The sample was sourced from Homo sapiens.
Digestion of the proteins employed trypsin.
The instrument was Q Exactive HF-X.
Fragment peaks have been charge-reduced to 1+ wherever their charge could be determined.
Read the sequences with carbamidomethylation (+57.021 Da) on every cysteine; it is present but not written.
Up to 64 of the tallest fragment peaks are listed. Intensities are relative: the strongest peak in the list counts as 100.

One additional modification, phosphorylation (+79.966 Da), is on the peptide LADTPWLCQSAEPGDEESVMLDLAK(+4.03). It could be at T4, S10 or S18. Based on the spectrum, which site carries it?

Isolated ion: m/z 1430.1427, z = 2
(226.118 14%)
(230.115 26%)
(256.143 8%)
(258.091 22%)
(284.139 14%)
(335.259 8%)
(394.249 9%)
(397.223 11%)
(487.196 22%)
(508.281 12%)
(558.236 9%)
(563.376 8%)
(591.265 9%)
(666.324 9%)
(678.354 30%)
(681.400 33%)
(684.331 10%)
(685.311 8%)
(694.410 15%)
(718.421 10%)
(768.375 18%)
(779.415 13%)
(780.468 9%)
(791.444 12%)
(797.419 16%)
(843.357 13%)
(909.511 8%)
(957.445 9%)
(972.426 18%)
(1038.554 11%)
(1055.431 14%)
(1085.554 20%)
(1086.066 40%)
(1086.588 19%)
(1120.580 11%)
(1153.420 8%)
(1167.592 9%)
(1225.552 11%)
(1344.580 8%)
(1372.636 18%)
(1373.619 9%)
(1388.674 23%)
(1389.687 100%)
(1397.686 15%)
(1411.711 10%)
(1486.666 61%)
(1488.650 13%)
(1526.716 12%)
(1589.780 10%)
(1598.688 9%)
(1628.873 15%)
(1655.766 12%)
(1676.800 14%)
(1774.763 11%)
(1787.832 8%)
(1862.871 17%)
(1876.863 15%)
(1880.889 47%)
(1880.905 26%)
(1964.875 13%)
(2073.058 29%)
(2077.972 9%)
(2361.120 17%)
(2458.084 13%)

S18 bears the modification, and the peptide is LADTPWLCQSAEPGDEES(+79.97)VMLDLAK(+4.03). b12 at 1372.636 and b14 at 1526.716 can be explained by S18 but not by S10. Judged by b7 at 797.419, b12 at 1372.636 and b14 at 1526.716, the fit is to S18 and not to T4.

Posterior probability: 0.99
Fragment assignments: 335.259 (y3) | 563.376 (y5) | 694.410 (y6) | 1774.763 (y16) | 1373.619 (y24^2+) | 684.331 (b6) | 797.419 (b7) | 957.445 (b8) | 1372.636 (b12) | 1526.716 (b14) | 1120.580 (y10-H3PO4) | 1389.687 (y13-H3PO4) | 1598.688 (y14-H2O) | 1589.780 (y15-H3PO4) | 1676.800 (y16-H3PO4) | 1964.875 (y18-H3PO4) | 2077.972 (y19-H3PO4) | 2361.120 (y21-H3PO4) | 666.324 (b6-H2O) | 779.415 (b7-H2O) | 1225.552 (b11-H2O) | 397.223 (int. PWL) | 685.311 (int. PWLCQ)